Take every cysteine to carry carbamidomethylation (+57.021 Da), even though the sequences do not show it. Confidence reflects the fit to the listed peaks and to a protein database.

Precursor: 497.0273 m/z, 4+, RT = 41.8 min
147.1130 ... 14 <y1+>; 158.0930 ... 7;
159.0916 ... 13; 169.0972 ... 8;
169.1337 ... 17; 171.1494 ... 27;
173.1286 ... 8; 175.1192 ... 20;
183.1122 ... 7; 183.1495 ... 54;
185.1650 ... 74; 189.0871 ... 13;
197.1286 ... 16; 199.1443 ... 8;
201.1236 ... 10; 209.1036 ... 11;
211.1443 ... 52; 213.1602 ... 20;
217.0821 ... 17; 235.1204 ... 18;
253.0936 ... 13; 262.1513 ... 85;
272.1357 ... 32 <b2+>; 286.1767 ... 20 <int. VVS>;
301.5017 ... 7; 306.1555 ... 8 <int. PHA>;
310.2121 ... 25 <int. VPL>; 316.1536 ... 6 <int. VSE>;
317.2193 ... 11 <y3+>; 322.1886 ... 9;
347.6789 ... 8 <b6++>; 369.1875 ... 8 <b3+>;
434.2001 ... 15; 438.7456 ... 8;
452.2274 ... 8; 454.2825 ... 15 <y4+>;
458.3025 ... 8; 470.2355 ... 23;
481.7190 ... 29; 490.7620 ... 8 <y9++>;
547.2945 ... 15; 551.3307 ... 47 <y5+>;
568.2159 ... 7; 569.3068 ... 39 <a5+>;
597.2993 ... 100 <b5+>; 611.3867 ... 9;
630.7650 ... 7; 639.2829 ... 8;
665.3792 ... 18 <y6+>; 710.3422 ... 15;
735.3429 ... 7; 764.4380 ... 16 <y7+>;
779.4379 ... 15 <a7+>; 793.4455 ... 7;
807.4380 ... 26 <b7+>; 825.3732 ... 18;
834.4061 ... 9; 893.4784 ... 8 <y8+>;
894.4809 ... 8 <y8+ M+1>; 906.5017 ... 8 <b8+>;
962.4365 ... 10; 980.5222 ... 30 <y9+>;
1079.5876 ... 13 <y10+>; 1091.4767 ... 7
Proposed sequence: RDPEVPLVVSEVNPHAVK
Posterior probability: 99%
Modified residues: none
Monoisotopic mass: 1984.0742 Da
Precursor mass error: +3.0 ppm
Matched intensity: 40%
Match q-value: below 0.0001
From protein: Aspartate-semialdehyde dehydrogenase (asd, A0ABY6IJY3)
Residues: 98-115
Neutral mass: 1984.080 Da
Probably co-isolated: LVWEHDYLGDSR (3+, m/z 497.24): 175.1192 -> y1+, 213.1602 -> b2+, 262.1513 -> y2+, 434.2001 -> y4+, 825.3732 -> y7+, 962.4365 -> y8+, 1091.4767 -> y9+

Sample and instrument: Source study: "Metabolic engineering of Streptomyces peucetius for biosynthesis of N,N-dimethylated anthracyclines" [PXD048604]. Sample organism: Streptomyces peucetius subsp. caesius. The protease used was trypsin. Which instrument and fragmentation? Q Exactive HF and HCD.